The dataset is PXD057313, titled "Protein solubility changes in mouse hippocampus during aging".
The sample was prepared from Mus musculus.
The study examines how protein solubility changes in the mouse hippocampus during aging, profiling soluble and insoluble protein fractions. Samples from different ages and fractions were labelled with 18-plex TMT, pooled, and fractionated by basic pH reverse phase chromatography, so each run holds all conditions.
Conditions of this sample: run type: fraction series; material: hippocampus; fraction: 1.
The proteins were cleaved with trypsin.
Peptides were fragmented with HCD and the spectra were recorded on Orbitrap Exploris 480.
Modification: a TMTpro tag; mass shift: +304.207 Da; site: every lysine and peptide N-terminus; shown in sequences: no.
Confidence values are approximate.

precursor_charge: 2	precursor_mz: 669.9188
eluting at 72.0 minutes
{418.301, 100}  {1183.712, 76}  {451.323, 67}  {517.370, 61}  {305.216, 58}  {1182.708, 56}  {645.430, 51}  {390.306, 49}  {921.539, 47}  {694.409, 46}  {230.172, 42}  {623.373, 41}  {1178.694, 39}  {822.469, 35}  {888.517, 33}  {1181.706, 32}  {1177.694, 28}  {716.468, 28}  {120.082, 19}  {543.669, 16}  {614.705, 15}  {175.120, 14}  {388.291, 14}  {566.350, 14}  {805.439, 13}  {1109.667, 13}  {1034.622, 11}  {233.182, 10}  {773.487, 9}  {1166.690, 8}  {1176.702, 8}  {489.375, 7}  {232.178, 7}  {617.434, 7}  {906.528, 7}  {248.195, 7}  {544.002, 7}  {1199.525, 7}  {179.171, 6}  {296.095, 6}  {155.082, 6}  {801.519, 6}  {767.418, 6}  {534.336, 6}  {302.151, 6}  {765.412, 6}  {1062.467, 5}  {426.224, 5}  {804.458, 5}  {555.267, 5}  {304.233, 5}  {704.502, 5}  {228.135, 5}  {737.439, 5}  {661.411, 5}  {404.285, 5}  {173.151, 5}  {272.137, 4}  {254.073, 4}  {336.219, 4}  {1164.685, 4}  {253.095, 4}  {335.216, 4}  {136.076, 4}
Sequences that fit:
1. IVQAGDK (99%)
PTMs: only the fixed ones
Calculated mass: 1337.8164 Da
Precursor mass error: +5.0 ppm
Precursor neutral mass: 1337.823 Da
Assigned peaks: 451.323 (y_1), 566.350 (y_2), 623.373 (y_3), 694.409 (y_4), 822.469 (y_5), 921.539 (y_6), 418.301 (b_1), 517.370 (b_2), 645.430 (b_3), 716.468 (b_4), 773.487 (b_5), 888.517 (b_6), 804.458 (y_5-18), 805.439 (y_5-17), 390.306 (a_1), 489.375 (a_2), 617.434 (a_3), 661.411 (precursor-17^2), 228.135 (int VQ), 305.216 (whole tag)